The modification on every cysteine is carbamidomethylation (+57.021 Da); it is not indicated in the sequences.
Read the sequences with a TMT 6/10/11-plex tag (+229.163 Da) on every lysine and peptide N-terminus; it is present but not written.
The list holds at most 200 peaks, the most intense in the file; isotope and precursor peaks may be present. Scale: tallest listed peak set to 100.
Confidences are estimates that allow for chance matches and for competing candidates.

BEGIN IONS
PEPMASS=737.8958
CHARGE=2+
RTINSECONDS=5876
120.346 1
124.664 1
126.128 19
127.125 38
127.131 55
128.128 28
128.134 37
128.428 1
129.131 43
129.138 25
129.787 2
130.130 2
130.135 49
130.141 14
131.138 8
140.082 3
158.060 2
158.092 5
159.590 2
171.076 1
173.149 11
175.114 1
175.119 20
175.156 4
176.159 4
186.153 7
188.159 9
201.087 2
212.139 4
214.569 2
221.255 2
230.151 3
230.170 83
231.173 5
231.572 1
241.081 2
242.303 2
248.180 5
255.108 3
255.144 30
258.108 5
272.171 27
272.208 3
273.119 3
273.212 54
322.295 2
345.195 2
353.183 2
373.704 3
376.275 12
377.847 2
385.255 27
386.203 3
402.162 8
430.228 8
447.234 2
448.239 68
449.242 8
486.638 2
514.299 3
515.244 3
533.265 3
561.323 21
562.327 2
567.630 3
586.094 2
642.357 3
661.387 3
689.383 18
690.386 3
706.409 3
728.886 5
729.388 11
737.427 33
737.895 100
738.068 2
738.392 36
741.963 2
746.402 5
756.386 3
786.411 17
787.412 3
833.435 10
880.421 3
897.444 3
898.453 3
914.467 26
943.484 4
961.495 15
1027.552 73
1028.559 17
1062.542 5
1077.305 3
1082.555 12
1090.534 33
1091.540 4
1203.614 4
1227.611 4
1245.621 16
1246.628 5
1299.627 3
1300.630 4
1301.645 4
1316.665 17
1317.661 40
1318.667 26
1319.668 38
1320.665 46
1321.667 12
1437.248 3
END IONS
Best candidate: W[Dioxidation]LQGSQELPR
How sure: 0.90
Share of listed intensity explained: 70%
Peak annotations:
175.12	y1
272.17	y2
385.26	y3
514.30	y4
642.36	y5
729.39	y6
786.41	y7
914.47	y8
1027.55	y9
448.24	b1
561.32	b2
689.38	b3
746.40	b4
833.44	b5
961.50	b6
1090.53	b7
1203.61	b8
158.09	y1-NH3
255.14	y2-NH3
897.44	y8-NH3
943.48	b6-H2O
661.39	a3
1062.54	a7
728.89	precursor-H2O++
737.90	precursor++
255.11	internal QGS-H2O
258.11	internal QE
273.12	internal QGS
386.20	internal LQGS
402.16	internal GSQE
230.17	whole tag
126.13	tag reporter
127.13	tag reporter
127.13	tag reporter
128.13	tag reporter
128.13	tag reporter
129.13	tag reporter
129.14	tag reporter
130.13	tag reporter
130.14	tag reporter
130.14	tag reporter
131.14	tag reporter
231.17	whole tag M+1
449.24	b1 M+1
562.33	b2 M+1
690.39	b3 M+1
738.39	precursor++ M+1
787.41	y7 M+1
898.45	y8-NH3 M+1
1028.56	y9 M+1
1091.54	b7 M+1

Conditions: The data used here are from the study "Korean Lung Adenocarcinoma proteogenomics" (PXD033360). The sample was sourced from Homo sapiens. Sample details: material: lung tissue; clinical group: never-smoker lung adenocarcinoma without EGFR or ALK alteration; extract: tryptic peptides, high-pH reversed-phase fraction, global proteome; fraction: 12. The protease used was trypsin. Acquisition details: instrument Q Exactive, fragmentation HCD.